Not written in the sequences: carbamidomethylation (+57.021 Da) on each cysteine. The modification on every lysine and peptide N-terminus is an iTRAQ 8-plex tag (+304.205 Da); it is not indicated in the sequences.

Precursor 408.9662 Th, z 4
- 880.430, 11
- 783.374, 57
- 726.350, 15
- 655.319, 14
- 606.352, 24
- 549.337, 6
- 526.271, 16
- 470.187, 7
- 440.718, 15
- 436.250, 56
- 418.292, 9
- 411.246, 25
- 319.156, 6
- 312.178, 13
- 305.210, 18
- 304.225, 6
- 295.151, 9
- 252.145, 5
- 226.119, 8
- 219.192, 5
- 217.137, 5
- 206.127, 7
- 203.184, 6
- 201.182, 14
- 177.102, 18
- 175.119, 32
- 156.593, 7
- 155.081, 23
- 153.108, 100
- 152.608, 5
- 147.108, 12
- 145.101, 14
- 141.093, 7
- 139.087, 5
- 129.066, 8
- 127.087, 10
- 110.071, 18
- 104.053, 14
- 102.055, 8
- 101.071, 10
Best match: MLGFPGAEDVHR (99%)
Modified residues: only the fixed ones
Formula: C65[13C]7H113N20[15N]O20S
Calculated monoisotopic mass: 1631.8397 Da
Precursor mass error: -2.4 ppm
Fragment assignments:
* 101.07 = int(GA-CO)
* 102.06 = immonium E
* 104.05 = immonium M
* 110.07 = immonium H
* 127.09 = int(PG-CO)
* 129.07 = int(GA)
* 155.08 = int(PG)
* 156.59 = y2^2+
* 175.12 = y1
* 206.13 = y3^2+
* 226.12 = int(PGA)
* 295.15 = y2-NH3
* 312.18 = y2
* 319.16 = y5-H2O^2+
* 411.25 = y3
* 436.25 = b1
* 440.72 = y8^2+
* 470.19 = int(PGAED)
* 526.27 = y4
* 549.34 = b2
* 606.35 = b3
* 655.32 = y5
* 726.35 = y6
* 783.37 = y7
* 880.43 = y8

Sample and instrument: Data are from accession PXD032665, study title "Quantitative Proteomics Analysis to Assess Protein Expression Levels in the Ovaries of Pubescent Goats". The biological source of the sample is Capra hircus. Conditions of this sample: strain: Anhui white goat; material: ovary; itraq mix: prepubertal and pubertal ovaries. For digestion, trypsin was used. The measurements were made on Q Exactive HF.